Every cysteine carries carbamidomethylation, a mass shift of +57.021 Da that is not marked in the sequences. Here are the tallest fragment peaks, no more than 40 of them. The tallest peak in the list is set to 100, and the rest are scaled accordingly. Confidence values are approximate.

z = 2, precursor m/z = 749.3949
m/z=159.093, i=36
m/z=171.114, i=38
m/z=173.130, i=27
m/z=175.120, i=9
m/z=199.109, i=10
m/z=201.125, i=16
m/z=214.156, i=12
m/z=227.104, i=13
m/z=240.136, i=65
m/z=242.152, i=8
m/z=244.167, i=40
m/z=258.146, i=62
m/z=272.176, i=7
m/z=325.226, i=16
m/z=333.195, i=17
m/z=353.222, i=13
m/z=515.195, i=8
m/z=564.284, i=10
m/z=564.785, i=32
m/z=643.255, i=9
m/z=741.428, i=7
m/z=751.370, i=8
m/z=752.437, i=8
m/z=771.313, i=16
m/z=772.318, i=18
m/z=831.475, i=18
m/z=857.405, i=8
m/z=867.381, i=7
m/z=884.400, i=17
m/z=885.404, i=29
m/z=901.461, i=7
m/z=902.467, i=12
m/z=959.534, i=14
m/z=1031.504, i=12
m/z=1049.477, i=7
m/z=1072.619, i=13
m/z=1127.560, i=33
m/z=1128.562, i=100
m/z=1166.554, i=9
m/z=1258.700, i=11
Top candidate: GLSIPECQQQLPK, probability 99%
Modified residues: only the fixed ones | Elemental formula: C64H108N18O21S | Calculated mass: 1496.7657 Da | Mass error: +6.4 ppm | Protein: Citrate synthase (101737646, A0A8R1WJA5) | Location: 97-109 | Precursor neutral mass: 1496.775 Da
Fragment ions: b3-18 = 240.136 | b3 = 258.146 | y2 = 244.167 | b2 = 171.114 | y9 = 1127.560 | internal PECQQQ = 771.313 | b4-18 = 353.222 | y9(2+) = 564.284 | internal PECQQ = 643.255 | internal PECQ = 515.195 | y6 = 741.428 | y7 = 901.461

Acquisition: This sample is of Bombyx mori origin. Sample conditions: material: whole animal; time: egg, freshly laid (white); stage: egg. Proteolysis: trypsin. Tandem mass spectra were obtained on Orbitrap Exploris 480 by means of HCD fragmentation.